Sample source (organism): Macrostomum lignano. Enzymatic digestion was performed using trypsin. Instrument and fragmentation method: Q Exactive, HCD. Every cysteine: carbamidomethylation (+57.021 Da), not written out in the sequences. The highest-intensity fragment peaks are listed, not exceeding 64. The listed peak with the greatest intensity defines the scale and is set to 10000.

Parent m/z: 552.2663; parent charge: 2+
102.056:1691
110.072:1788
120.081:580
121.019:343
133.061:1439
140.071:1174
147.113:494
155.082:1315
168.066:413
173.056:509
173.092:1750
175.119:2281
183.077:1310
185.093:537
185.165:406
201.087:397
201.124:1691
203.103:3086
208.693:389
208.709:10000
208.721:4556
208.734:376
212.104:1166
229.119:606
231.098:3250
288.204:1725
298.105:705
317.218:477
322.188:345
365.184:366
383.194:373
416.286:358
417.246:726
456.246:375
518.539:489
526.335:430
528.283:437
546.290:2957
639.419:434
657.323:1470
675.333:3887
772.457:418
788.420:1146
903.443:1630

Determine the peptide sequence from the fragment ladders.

Precursor record: m/z 552.2663 | charge 2+ | neutral mass 1102.518 Da.

From a start of water plus a proton (19.018), the y ions read from the C-terminal end:
y1 175.119: +156.101 = R
y2 288.204: +113.085 = L/I
y3 417.246: +129.042 = E
y4 546.290: +129.044 = E
y5 675.333: +129.043 = E
y6 788.420: +113.087 = L/I
y7 903.443: +115.023 = D
Subtracting the last y ion from MH+: 200.08 = a mass that would fit A + E

Putting the steps together: <gap 200.08>DLEEELR. This is not a full sequence. Mass does not tell L from I, so L stands for either.

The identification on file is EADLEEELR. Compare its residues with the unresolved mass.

- EA: calculated 200.080, observed 200.08
The peptide's calculated mass is 1102.514 Da.

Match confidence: 99%
Ion assignments: 102.056 = a(1); 173.092 = a(2); 175.119 = y(1); 183.077 = b(2)-H2O; 201.087 = b(2); 288.204 = y(2); 298.105 = b(3)-H2O; 417.246 = y(3); 528.283 = y(4)-H2O; 546.290 = y(4); 657.323 = y(5)-H2O; 675.333 = y(5); 788.420 = y(6); 903.443 = y(7)